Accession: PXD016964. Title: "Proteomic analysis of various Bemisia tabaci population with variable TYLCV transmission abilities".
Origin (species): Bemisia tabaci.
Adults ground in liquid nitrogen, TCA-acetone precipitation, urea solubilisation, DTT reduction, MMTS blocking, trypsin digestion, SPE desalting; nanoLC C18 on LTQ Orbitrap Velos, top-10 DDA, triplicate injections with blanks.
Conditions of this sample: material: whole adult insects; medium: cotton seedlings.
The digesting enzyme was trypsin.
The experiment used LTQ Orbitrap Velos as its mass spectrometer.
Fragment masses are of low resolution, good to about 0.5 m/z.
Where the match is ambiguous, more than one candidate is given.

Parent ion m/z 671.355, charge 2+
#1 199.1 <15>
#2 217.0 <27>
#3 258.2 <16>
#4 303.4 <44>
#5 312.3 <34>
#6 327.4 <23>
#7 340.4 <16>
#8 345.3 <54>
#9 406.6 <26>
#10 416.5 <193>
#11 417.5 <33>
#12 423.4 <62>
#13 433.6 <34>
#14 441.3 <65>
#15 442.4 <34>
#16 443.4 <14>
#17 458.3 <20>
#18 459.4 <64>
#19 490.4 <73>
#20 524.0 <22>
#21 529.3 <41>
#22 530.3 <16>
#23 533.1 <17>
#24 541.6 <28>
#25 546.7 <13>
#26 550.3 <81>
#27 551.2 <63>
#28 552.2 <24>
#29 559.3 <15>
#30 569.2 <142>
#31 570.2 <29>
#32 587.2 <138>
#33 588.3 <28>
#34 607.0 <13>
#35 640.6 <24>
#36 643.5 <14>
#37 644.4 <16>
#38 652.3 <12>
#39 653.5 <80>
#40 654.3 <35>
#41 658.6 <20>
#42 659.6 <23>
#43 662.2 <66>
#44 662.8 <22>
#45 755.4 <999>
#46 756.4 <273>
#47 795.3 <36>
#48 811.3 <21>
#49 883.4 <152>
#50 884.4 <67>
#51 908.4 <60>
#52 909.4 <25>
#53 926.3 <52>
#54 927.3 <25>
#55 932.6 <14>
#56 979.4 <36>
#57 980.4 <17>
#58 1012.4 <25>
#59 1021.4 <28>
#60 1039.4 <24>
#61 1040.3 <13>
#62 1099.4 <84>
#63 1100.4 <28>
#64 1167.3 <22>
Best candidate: ELSEQPEILQR
Estimated probability: 0.99
Monoisotopic mass: 1340.6936 Da
Explained intensity: 70%
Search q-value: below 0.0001
From protein: Uncharacterized protein (BEMITA_LOCUS10623, A0A9P0AI44)
Neutral mass: 1340.695 Da
Peak annotations: 312.3 = b3-H2O, 416.5 = y3, 417.5 = y3 13C, 441.3 = b4-H2O, 459.4 = b4, 529.3 = y4, 530.3 = y4 13C, 550.3 = y9++, 569.2 = b5-H2O, 587.2 = b5, 588.3 = b5 13C, 755.4 = y6, 756.4 = y6 13C, 795.3 = b7-H2O, 883.4 = y7, 884.4 = y7 13C, 908.4 = b8-H2O, 926.3 = b8, 927.3 = b8 13C, 1021.4 = b9-H2O, 1039.4 = b9, 1040.3 = b9 13C, 1099.4 = y9, 1100.4 = y9 13C